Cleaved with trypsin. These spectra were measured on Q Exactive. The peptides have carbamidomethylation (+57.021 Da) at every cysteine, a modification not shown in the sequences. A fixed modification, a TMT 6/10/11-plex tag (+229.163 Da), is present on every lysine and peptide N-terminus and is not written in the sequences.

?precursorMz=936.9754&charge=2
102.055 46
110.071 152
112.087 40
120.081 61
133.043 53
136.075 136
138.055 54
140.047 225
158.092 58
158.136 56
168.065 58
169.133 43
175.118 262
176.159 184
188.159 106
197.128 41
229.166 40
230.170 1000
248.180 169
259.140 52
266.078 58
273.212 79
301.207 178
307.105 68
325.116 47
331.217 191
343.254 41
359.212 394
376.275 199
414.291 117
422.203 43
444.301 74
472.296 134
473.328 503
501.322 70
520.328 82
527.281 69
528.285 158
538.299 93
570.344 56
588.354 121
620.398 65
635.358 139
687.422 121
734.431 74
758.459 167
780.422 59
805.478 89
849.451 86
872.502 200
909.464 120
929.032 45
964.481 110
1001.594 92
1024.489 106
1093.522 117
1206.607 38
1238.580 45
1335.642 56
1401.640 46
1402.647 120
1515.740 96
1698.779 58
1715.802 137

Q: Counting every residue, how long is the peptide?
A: Length: 13 residues.

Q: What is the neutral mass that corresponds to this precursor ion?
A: Take the m/z, subtract 1.00728, multiply what remains by 2, and you get 1871.936 Da.

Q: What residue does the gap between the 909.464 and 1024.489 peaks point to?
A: Measured gap 115.025 versus residue mass 115.027: a match to aspartate (D).

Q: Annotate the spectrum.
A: y_1 +R = 175.118, y_4 +VYT = 538.299, y_6 +IE = 780.422, y_7 +E = 909.464, y_8 +D = 1024.489, y_10 +VD = 1238.580, y_11 +Y = 1401.640, b_1 +E = 359.212, b_2 +I = 472.296, b_3 +Y = 635.358, b_4 +V = 734.431, b_5 +D = 849.451, b_6 +D = 964.481, b_7 +E = 1093.522, b_8 +I = 1206.607, b_9 +E = 1335.642, y_1-NH3 = 158.092, y_2-NH3 = 259.140, y_3-NH3 = 422.203, a_1 = 331.217, a_2 = 444.301, E immonium = 102.055, R-NH3 immonium = 112.087, Y immonium = 136.075, cleaved tag = 230.170

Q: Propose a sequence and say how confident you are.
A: EIYVDDEIEVYTR
Certainty: firm

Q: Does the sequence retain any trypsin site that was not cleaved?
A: No.